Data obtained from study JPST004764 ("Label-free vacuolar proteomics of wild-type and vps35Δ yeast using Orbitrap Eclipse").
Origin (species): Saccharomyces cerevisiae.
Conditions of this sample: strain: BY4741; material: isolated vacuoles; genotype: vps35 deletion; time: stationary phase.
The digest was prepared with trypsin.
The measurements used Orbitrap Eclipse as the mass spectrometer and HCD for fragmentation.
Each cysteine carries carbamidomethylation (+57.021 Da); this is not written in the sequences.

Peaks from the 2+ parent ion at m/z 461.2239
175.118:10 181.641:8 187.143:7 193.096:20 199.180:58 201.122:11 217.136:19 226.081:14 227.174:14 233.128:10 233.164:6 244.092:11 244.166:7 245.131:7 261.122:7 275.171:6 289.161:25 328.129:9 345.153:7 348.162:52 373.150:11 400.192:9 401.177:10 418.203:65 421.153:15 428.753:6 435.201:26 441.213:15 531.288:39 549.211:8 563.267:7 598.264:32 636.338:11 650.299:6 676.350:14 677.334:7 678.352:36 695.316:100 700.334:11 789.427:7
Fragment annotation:
mz,ion
175.12,y(1)
226.08,b(2)-H2O
244.09,b(2)
289.16,y(2)
373.15,b(3)-H2O
400.19,y(3)-H2O
401.18,y(3)-NH3
418.20,y(3)
531.29,y(4)
678.35,y(5)
Top hit: ENFIENR (0.99)
Modifications: none; Elemental formula: C39H60N12O14; Mass error: -2.1 ppm; Matched intensity: 31%; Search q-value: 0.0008; Species: Saccharomyces cerevisiae; Residues whose order the peaks leave open: E1-N2